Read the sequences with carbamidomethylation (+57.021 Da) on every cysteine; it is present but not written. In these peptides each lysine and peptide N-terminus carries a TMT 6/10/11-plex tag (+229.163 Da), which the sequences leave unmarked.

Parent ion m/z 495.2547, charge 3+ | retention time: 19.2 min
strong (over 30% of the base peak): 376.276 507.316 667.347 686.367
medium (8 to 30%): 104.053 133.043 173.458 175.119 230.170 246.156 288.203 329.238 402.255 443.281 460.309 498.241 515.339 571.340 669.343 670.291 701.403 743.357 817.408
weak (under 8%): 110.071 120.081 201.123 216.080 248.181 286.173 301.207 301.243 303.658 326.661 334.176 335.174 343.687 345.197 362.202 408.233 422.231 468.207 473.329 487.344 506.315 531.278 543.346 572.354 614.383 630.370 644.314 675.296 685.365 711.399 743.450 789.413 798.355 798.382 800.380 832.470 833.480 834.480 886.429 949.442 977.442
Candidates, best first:
  VNQDMCMK (0.99)
Molecular formula: C55[13C]8H108N14[15N]2O18S3
Monoisotopic mass: 1482.7399 Da
Mass error: +1.6 ppm
Matched intensity: 63%
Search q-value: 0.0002
From protein: Lambda-crystallin homolog (CRYL1, Q9Y2S2)
Protein's organism: Homo sapiens
Precursor neutral mass: 1482.742 Da
Fragment matches: 686.37 [b_4], 507.32 [y_2], 376.28 [y_1], 667.35 [y_3], 230.17 [cleaved tag], 104.05 [imm M], 817.41 [b_5], 443.28 [b_2], 133.04 [imm C(cam)], 571.34 [b_3], 329.24 [b_1], 669.34 [b_4-17], 798.38 [y_4], 789.41 [a_5], 977.44 [b_6], 301.24 [a_1], 800.38 [b_5-17], 543.35 [a_3], 949.44 [a_6], 334.18 [y_3^2+]

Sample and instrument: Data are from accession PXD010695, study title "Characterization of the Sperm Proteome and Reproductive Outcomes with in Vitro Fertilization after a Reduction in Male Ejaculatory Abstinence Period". Sample: Homo sapiens. The sample: material: sperm from semen; clinical group: normal. Protease for the digest: trypsin. Acquisition details: instrument Orbitrap Fusion, fragmentation HCD.